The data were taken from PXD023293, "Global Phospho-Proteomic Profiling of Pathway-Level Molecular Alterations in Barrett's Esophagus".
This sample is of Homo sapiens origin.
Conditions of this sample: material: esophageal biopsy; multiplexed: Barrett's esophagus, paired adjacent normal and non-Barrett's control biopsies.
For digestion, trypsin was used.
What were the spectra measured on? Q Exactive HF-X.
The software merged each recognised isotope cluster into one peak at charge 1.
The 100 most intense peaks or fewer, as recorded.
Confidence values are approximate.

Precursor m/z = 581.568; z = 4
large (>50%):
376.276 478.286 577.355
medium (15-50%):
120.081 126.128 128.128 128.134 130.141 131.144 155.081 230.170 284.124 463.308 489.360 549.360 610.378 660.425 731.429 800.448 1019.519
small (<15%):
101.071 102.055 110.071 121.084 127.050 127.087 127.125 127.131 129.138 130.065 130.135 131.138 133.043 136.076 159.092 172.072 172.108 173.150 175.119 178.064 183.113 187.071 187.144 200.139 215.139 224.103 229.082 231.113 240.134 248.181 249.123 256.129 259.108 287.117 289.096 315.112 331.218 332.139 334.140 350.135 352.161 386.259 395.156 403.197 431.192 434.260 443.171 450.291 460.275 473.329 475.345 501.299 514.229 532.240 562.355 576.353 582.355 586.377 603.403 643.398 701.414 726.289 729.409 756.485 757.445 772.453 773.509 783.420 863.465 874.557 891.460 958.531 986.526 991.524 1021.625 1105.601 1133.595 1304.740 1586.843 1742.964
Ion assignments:
376.276: y1 +K(tmt)
489.360: y2 +I
603.403: y3 +N
660.425: y4 +G
773.509: y5 +L
874.557: y6 +T
1021.625: y7 +F
1304.740: y10 +PGE
331.218: b1 +(tmt)-T
478.286: b2 +F
577.355: b3 +V
731.429: b5 +PG
891.460: b6 +C(cam)
1019.519: b7 +Q
586.377: y3-NH3
643.398: y4-NH3
756.485: y5-NH3
460.275: b2-H2O
450.291: a2
549.360: a3
863.465: a6
991.524: a7
127.087: int PG-CO
155.081: int PG
172.072: int GN
187.071: int GE
187.144: int TL-CO
215.139: int TL
231.113: int FT-H2O
249.123: int FT
284.124: int PGE
289.096: int C(cam)Q
315.112: int PGC(cam)
334.140: int GEF
431.192: int PGEF
443.171: int PGC(cam)Q
532.240: int PGEFT
101.071: imm. Q
102.055: imm. E
120.081: imm. F
133.043: imm. C(cam)
230.170: tag ion
126.128: reporter
127.125: reporter
127.131: reporter
128.128: reporter
128.134: reporter
129.138: reporter
130.135: reporter
130.141: reporter
131.138: reporter
131.144: reporter
121.084: imm. F iso1
Putative IDs:
1. (tmt)-TFVPGC(cam)QPGEFTLGNIK(tmt) [99%]
Modified residues: a TMT 6/10/11-plex tag on the N-terminus, carbamidomethylation on C6 and a TMT 6/10/11-plex tag on K17; Elemental formula: C100[13C]8H169N23[15N]2O29S; Monoisotopic mass: 2322.2448 Da; Protein match: Neutrophil gelatinase-associated lipocalin (LCN2, P80188); Organism: Homo sapiens